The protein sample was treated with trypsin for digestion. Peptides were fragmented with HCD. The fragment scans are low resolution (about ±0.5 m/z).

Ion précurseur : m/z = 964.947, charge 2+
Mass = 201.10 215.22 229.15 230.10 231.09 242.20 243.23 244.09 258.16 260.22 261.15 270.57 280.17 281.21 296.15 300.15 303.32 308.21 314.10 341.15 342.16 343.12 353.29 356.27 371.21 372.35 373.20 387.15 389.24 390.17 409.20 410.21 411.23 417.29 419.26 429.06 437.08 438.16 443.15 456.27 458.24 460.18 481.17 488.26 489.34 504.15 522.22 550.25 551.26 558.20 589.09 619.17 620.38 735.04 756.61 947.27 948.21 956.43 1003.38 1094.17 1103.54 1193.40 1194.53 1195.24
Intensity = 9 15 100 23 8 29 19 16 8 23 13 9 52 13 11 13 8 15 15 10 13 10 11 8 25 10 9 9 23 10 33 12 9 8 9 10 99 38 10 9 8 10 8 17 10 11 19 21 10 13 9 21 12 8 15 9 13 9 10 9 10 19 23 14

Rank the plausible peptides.
(pyro)-QPVEIGETDENDMVEIK
Match probability: 99%
Other candidates: none close

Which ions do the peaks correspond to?
437.08: b4, 280.17: a3, 438.16: b4 13C, 409.20: a4, 242.20: y2-H2O, 371.21: y3-H2O, 260.22: y2, 389.24: y3, 550.25: b5, 619.17: y5, 1193.40: y10, 522.22: a5, 488.26: y4, 308.21: b3, 551.26: b5 13C, 419.26: b4-H2O